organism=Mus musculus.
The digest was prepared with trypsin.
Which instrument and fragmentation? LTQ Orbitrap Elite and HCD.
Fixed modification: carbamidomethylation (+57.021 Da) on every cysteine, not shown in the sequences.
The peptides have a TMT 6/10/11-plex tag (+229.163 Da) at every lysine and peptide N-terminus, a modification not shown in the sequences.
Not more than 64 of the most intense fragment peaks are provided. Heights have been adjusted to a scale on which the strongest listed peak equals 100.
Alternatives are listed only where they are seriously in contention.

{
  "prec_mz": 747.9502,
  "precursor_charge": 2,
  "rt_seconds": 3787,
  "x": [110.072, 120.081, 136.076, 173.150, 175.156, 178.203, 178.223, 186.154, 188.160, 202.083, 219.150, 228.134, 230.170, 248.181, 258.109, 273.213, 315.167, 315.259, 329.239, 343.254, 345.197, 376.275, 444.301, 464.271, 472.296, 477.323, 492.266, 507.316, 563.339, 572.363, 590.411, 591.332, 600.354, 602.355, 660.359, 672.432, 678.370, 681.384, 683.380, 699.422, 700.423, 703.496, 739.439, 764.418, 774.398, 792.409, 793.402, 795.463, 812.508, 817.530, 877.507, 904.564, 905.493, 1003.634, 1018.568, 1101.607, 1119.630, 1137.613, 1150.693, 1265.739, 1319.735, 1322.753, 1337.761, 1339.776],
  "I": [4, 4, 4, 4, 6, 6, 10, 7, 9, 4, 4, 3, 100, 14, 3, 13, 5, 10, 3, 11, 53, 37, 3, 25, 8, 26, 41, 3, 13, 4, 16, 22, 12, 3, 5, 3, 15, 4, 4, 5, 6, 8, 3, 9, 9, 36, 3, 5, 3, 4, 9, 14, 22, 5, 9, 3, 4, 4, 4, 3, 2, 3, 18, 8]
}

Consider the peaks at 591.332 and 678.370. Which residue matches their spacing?
The peaks are 87.038 apart, matching serine (S) with residue mass 87.032.

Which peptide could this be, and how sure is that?
DFVSNLLTK (99%)

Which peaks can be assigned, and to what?
- y1+, 376.275
- y2+, 477.323
- y3+, 590.411
- y4+, 703.496
- y5+, 817.530
- y6+, 904.564
- y7+, 1003.634
- y8+, 1150.693
- b1+, 345.197
- b2+, 492.266
- b3+, 591.332
- b4+, 678.370
- b5+, 792.409
- b6+, 905.493
- b7+, 1018.568
- b8+, 1119.630
- b4-H2O+, 660.359
- b5-H2O+, 774.398
- b8-H2O+, 1101.607
- a2+, 464.271
- a3+, 563.339
- a5+, 764.418
- precursor-NH3++, 739.439
- int SN, 202.083
- int NL, 228.134
- int SNL, 315.167
- immonium F, 120.081
- tag ion, 230.170
Likely interfering peptide: LEQVLSSMK, charge 2, m/z 746.94; its peaks: b2+ 472.296, y2+ 507.316, b3+ 600.354, y4+ 681.384, b4+ 699.422, b5+ 812.508